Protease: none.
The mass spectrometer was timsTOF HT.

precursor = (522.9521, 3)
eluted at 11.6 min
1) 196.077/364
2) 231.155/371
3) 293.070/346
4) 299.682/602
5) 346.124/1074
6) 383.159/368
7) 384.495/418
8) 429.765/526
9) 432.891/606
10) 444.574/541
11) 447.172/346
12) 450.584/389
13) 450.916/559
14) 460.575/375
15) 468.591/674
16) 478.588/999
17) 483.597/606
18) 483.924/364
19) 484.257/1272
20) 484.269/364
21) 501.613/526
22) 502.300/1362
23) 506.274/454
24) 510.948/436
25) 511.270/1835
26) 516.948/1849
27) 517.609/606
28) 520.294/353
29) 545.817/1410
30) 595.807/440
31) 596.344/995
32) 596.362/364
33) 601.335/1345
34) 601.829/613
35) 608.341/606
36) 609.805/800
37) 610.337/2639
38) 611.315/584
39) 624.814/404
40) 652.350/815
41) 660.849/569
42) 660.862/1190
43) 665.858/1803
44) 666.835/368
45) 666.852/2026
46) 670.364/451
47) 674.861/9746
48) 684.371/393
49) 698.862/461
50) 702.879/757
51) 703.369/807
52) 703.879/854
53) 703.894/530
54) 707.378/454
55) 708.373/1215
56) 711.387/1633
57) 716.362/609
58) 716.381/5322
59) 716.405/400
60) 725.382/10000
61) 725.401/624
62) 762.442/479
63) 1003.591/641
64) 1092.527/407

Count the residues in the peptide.
It contains 13 residues.

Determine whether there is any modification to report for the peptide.
The answer is no.

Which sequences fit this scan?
{"KTKEKFLQSEETV": "99%"}

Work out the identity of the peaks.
{"b(12)^2": 725.382, "b(11)^2": 674.861, "b(12)-18^2": 716.381, "b(10)^2": 610.337, "precursor-18^3": 516.948, "b(11)-18^2": 665.858, "b(9)^2": 545.817, "b(8)^2": 502.300, "b(10)-18^2": 601.335, "int. SEE": 346.124, "b(8)": 1003.591, "b(10)-17^2": 601.829, "b(5)-17^2": 299.682, "int. SEET": 447.172}

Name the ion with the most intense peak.
The ion at m/z 725.382 is b(12)^2, corresponding to the first 12 residues (KTKEKFLQSEET), charge 2+.

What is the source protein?
Seminal vesicle secretory protein 4 (Svs4, P18419), residues 23 to 35.